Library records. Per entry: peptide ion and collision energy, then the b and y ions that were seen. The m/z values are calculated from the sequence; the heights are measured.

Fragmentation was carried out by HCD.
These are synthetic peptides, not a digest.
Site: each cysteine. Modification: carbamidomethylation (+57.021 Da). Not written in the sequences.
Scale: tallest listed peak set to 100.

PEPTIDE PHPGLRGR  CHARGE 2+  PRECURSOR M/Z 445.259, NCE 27
175.119 12 y1
232.140 1 y2
235.119 79 b2
328.204 35 y6 2+
396.733 24 y7 2+
558.347 5 y5
655.400 100 y6
792.459 2 y7

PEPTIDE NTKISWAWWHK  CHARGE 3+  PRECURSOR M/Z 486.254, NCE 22
147.113 42 y1
216.098 16 b2
328.669 35 y4 2+
364.187 17 y5 2+
401.216 16 b7 2+
470.251 52 y3
557.285 50 y8 2+
621.333 97 y9 2+
655.825 32 b10 2+
656.330 100 y4
671.856 74 y10 2+
727.367 57 y5
801.425 40 b7

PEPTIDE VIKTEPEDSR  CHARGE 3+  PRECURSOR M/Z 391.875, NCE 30
175.119 20 y1
262.151 100 y2
302.140 15 y5 2+
377.178 48 y3
481.233 43 y8 2+
506.221 25 y4
603.273 71 y5
732.316 18 y6
833.364 62 y7

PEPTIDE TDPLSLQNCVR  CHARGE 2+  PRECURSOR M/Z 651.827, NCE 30
175.119 13 y1
217.082 7 b2
274.187 2 y2
314.135 7 b3
427.219 6 b4
434.218 3 y3
514.251 5 b5
543.790 100 y9 2+
548.261 13 y4
601.303 4 y10 2+
627.335 3 b6
676.320 21 y5
789.404 15 y6
876.436 44 y7
989.520 10 y8
1086.572 14 y9